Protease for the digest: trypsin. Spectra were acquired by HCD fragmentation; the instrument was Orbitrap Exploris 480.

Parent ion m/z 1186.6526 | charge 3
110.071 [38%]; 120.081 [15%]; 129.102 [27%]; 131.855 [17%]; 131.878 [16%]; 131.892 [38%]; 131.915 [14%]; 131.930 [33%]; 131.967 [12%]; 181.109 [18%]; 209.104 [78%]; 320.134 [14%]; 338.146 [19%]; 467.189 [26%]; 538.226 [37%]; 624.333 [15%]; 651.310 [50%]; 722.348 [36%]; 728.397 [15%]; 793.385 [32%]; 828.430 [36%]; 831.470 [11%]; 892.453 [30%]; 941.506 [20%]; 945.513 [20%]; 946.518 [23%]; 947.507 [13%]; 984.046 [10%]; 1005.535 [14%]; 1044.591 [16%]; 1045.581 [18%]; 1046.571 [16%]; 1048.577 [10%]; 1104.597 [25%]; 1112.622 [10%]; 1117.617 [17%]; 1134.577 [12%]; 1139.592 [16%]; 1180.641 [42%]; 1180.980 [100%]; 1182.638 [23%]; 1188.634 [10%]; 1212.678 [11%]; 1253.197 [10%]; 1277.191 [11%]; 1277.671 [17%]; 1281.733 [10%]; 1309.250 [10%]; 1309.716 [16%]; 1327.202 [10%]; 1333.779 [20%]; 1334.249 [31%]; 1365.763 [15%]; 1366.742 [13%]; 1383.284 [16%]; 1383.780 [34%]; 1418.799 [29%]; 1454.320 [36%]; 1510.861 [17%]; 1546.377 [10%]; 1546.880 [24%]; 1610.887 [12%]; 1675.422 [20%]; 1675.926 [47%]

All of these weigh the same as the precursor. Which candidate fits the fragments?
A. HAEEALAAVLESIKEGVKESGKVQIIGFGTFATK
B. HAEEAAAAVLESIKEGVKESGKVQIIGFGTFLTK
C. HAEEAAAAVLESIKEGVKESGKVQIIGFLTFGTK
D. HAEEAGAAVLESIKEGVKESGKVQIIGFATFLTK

Answer: A
Matched ions (b and y): 29 for A, 8 for B, 8 for C and 8 for D.

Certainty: near certain
Ions assigned: {"110.071": "imm H", "120.081": "imm F", "129.102": "y1-H2O", "181.109": "a2", "209.104": "b2", "320.134": "b3-H2O", "338.146": "b3", "467.189": "b4", "538.226": "b5", "624.333": "y6", "651.310": "b6", "722.348": "b7", "793.385": "b8", "828.430": "y8", "892.453": "b9", "941.506": "y9", "984.046": "y19 2+", "1005.535": "b10", "1048.577": "y20 2+", "1112.622": "y21 2+", "1134.577": "b11", "1180.641": "parent-H2O 3+", "1180.980": "parent-NH3 3+", "1182.638": "y11", "1188.634": "b23 2+", "1212.678": "y23 2+", "1277.191": "y24 2+", "1281.733": "y12", "1365.763": "b26 2+", "1383.284": "y26 2+", "1383.780": "y26 2+ M+1", "1418.799": "y27 2+", "1454.320": "y28 2+", "1510.861": "y29 2+", "1546.377": "y30 2+", "1546.880": "y30 2+ M+1", "1610.887": "y31 2+", "1675.422": "y32 2+", "1675.926": "y32 2+ M+1"}